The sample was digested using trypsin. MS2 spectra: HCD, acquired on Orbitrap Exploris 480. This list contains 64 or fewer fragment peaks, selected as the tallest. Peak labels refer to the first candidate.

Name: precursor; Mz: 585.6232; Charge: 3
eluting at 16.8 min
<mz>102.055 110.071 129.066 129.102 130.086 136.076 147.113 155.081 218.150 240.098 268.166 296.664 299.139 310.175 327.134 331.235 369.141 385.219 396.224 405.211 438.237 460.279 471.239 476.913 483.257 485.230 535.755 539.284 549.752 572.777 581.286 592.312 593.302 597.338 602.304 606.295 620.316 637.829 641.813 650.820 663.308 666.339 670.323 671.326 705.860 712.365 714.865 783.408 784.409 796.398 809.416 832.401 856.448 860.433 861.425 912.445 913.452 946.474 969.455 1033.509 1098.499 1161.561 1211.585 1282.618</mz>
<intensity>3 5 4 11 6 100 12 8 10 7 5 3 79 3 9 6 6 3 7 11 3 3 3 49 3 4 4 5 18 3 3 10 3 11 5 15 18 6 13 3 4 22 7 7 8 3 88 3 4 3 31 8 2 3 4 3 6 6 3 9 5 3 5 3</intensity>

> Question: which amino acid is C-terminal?
The residue is lysine (K).

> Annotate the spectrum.
147.113 = y1 | 218.150 = y2 | 331.235 = y3 | 460.279 = y4 | 597.338 = y5 | 712.365 = y6 | 809.416 = y7 | 405.211 = y7++ | 946.474 = y8 | 1033.509 = y9 | 1161.561 = y10 | 581.286 = y10++ | 637.829 = y11++ | 666.339 = y12++ | 714.865 = y13++ | 476.913 = y13+++ | 796.398 = y14++ | 327.134 = b2 | 129.102 = y1-H2O | 130.086 = y1-NH3 | 572.777 = y10-NH3++ | 705.860 = y13-H2O++ | 299.139 = a2 | 155.081 = int PG | 268.166 = int PGL | 396.224 = int PGLQ | 483.257 = int PGLQS | 620.316 = int PGLQSH | 663.308 = int PDHELA | 102.055 = imm(E) | 110.071 = imm(H) | 136.076 = imm(Y)

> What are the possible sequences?
YYPGLQSHPDHELAK
Confidence: 99%